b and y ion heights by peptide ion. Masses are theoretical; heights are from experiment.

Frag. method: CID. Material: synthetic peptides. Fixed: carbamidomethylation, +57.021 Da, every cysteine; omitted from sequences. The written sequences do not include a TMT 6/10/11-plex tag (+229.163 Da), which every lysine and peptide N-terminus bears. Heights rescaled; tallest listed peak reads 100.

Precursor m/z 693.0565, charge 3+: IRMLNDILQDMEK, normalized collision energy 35
• 250.181 -- 1 b2^2
• 315.702 -- 2 b3^2
• 343.254 -- 5 b1
• 372.244 -- 2 b4^2
• 376.276 -- 36 y1
• 429.265 -- 9 b5^2
• 486.779 -- 100 b6^2
• 496.768 -- 1 y6^2
• 499.355 -- 4 b2
• 505.318 -- 25 y2
• 543.321 -- 27 b7^2
• 599.863 -- 41 b8^2
• 610.823 -- 1 y8^2
• 630.396 -- 4 b3
• 636.359 -- 68 y3
• 663.892 -- 42 b9^2
• 667.845 -- 5 y9^2
• 721.405 -- 90 b10^2
• 743.480 -- 4 b4
• 751.386 -- 40 y4
• 786.926 -- 16 b11^2
• 851.447 -- 19 b12^2
• 857.523 -- 4 b5
• 867.958 -- 13 y12^2
• 879.444 -- 20 y5
• 972.550 -- 12 b6
• 992.528 -- 11 y6
• 1085.634 -- 11 b7
• 1105.612 -- 16 y7
• 1198.718 -- 9 b8
• 1441.803 -- 1 b10

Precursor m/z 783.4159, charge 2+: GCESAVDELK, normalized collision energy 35
• 287.192 -- 2 b1
• 376.276 -- 16 y1
• 447.222 -- 4 b2
• 489.360 -- 19 y2
• 495.787 -- 3 y7^2
• 560.308 -- 1 y8^2
• 576.265 -- 14 b3
• 618.402 -- 97 y3
• 640.324 -- 2 y9^2
• 663.297 -- 7 b4
• 733.429 -- 45 y4
• 734.334 -- 35 b5
• 832.498 -- 7 y5
• 833.402 -- 30 b6
• 903.535 -- 3 y6
• 948.429 -- 100 b7
• 990.567 -- 14 y7
• 1077.472 -- 15 b8
• 1119.609 -- 3 y8
• 1190.556 -- 10 b9
• 1279.640 -- 2 y9

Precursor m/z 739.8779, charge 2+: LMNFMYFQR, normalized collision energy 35
• 303.178 -- 3 y2
• 343.254 -- 47 b1
• 446.213 -- 7 y6^2
• 450.246 -- 10 y3
• 474.295 -- 27 b2
• 568.754 -- 1 y8^2
• 588.338 -- 50 b3
• 613.309 -- 24 y4
• 744.350 -- 5 y5
• 866.447 -- 100 b5
• 891.418 -- 31 y6
• 1005.461 -- 52 y7
• 1029.510 -- 93 b6
• 1136.502 -- 93 y8
• 1176.578 -- 38 b7
• 1304.637 -- 32 b8

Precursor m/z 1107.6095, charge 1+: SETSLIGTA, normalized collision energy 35
• 446.245 -- 7 b2
• 547.292 -- 8 b3
• 634.325 -- 27 b4
• 747.409 -- 74 b5
• 860.493 -- 100 b6
• 917.514 -- 31 b7
• 1018.562 -- 33 b8

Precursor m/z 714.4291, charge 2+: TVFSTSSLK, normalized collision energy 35
• 331.218 -- 48 b1
• 332.216 -- 3 y4^2
• 376.276 -- 41 y1
• 430.286 -- 50 b2
• 489.360 -- 22 y2
• 549.324 -- 13 y8^2
• 576.392 -- 27 y3
• 577.355 -- 61 b3
• 663.424 -- 39 y4
• 664.387 -- 36 b4
• 764.472 -- 41 y5
• 765.434 -- 23 b5
• 851.504 -- 66 y6
• 852.466 -- 31 b6
• 939.498 -- 17 b7
• 998.572 -- 100 y7
• 1052.583 -- 19 b8
• 1097.640 -- 40 y8

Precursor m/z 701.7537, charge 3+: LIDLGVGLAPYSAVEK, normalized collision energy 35
• 343.254 -- 1 b1
• 376.276 -- 28 y1
• 456.338 -- 2 b2
• 463.263 -- 1 y6^2
• 505.318 -- 100 y2
• 511.790 -- 57 y7^2
• 547.308 -- 10 y8^2
• 571.365 -- 4 b3
• 603.850 -- 4 y9^2
• 604.387 -- 38 y3
• 632.361 -- 5 y10^2
• 675.424 -- 18 y4
• 681.895 -- 3 y11^2
• 684.449 -- 8 b4
• 741.471 -- 55 b5
• 762.456 -- 12 y5
• 840.539 -- 14 b6
• 897.561 -- 34 b7
• 925.519 -- 2 y6
• 1010.645 -- 18 b8
• 1022.572 -- 62 y7
• 1081.682 -- 68 b9
• 1093.609 -- 3 y8
• 1341.798 -- 1 b11

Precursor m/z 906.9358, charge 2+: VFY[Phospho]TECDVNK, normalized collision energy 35
• 329.239 -- 30 b1
• 376.276 -- 39 y1
• 476.307 -- 19 b2
• 490.319 -- 28 y2
• 547.771 -- 2 y7^2
• 589.387 -- 100 y3
• 669.286 -- 3 y8^2
• 704.414 -- 17 y4
• 719.337 -- 18 b3
• 742.820 -- 2 y9^2
• 820.384 -- 20 b4
• 864.445 -- 37 y5
• 949.427 -- 20 b5
• 993.487 -- 12 y6
• 1094.535 -- 19 y7
• 1109.458 -- 9 b6
• 1224.485 -- 93 b7
• 1323.553 -- 18 b8
• 1337.565 -- 13 y8
• 1437.596 -- 20 b9
• 1484.633 -- 34 y9